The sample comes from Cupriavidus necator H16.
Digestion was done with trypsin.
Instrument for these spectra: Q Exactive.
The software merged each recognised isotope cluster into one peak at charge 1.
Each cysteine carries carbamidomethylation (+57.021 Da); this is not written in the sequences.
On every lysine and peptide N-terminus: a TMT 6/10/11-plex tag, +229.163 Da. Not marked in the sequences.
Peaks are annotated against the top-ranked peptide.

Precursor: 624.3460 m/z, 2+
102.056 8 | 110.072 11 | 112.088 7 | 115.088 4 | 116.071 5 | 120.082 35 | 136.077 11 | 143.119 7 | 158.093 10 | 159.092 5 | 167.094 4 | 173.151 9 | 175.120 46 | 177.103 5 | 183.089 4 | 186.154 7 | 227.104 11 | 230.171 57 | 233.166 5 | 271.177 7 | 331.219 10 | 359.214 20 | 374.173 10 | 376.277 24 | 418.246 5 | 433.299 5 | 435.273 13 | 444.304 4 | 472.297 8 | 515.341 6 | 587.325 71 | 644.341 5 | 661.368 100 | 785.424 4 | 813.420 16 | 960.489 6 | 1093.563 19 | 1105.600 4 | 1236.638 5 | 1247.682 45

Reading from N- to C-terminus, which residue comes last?
It is arginine (R).

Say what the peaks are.
y(1) 175.120 | y(3) 435.273 | y(5) 661.368 | b(1) 359.214 | b(2) 472.297 | b(3) 587.325 | b(5) 813.420 | b(6) 960.489 | y(1)-17 158.093 | y(2)-17 271.177 | y(3)-17 418.246 | y(5)-17 644.341 | a(1) 331.219 | a(2) 444.304 | a(5) 785.424 | precursor 1247.682 | int. PE 227.104 | int. PEF 374.173 | immonium E 102.056 | immonium R-17 112.088 | immonium F 120.082 | intact tag 230.171

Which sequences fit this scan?
EIDPEFLR
Estimated confidence: 0.99

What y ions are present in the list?
y1, y3 and y5.

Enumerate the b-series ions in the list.
b1, b2, b3, b5 and b6.